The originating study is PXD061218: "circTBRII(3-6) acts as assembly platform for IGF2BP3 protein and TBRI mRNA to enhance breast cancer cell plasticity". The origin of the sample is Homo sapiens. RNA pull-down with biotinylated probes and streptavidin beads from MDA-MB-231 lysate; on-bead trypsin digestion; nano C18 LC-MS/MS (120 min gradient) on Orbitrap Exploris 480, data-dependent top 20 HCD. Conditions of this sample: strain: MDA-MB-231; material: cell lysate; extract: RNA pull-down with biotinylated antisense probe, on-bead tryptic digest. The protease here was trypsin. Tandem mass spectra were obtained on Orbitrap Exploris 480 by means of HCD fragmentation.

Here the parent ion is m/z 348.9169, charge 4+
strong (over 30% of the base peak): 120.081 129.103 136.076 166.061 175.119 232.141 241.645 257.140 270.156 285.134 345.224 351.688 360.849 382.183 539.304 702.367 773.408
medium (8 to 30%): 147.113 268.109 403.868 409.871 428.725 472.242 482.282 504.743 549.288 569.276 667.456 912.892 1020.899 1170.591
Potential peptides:
1) TFHSM(ox)AYGHIGR (99%)
Modifications: oxidation on M5
Chemical formula: C61H89N19O17S
Theoretical neutral mass: 1391.6405 Da
Precursor error: -1.4 ppm
Cleavages seen: 8 of 11
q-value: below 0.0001
Taxon: Homo sapiens
Precursor neutral mass: 1391.638 Da
Stretches of unproven order: T1-F2, H3-M5
Peaks accounted for: [(120.081, "immonium F"), (136.076, "immonium Y"), (175.119, "y1"), (232.141, "y2"), (241.645, "y4 2+"), (257.140, "internal-FH-CO"), (270.156, "y5 2+"), (285.134, "internal-FH"), (345.224, "y3"), (351.688, "y6 2+"), (382.183, "y10 3+"), (482.282, "y4"), (539.304, "y5"), (702.367, "y6"), (773.408, "y7")]